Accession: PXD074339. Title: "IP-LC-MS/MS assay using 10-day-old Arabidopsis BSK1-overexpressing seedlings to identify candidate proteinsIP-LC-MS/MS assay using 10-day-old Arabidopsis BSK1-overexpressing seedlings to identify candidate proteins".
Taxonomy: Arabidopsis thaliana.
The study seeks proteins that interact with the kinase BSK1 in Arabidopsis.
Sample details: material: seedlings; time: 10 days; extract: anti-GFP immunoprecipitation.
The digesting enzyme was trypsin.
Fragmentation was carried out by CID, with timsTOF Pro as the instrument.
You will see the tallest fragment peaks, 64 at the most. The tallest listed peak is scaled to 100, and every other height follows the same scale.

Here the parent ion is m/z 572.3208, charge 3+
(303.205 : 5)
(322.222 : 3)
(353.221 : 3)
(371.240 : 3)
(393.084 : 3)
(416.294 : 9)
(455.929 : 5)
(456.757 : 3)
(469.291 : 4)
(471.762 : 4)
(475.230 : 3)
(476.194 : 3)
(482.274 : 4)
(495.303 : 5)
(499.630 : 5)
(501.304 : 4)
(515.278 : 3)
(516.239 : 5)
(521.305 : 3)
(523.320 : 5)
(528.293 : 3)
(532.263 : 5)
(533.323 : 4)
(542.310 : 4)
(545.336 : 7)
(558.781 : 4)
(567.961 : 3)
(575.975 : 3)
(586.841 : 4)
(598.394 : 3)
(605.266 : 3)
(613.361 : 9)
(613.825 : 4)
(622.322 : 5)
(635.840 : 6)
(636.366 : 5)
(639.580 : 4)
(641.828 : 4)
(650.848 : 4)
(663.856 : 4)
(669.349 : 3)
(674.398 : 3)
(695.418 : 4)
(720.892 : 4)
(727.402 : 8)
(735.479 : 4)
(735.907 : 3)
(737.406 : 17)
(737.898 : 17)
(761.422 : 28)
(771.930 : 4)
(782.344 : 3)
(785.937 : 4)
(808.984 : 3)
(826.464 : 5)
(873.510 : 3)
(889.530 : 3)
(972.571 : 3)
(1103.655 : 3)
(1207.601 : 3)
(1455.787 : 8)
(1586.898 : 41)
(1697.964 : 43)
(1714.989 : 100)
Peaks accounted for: y3 +GVK = 303.205, y4 +L = 416.294, y5 +E = 545.336, y7 +SE = 761.422, y13(2+) = 737.406, y14 +L = 1586.898, b5 = 613.361, b6 +N = 727.402, b7 +V = 826.464, b9(2+) +KS = 521.305, y13-18 = 1455.787, b3-18 = 353.221, b11-17(2+) = 641.828
Matches:
  KLELENVKSEELGVK: almost certain
PTMs: none; Calculated mass: 1713.9513 Da; Intensity explained: 30%; Backbone bonds with an ion: 10 of 14; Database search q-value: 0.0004; Observed mass: 1713.941 Da; Stretches of unproven order: E3-E5, G13-K15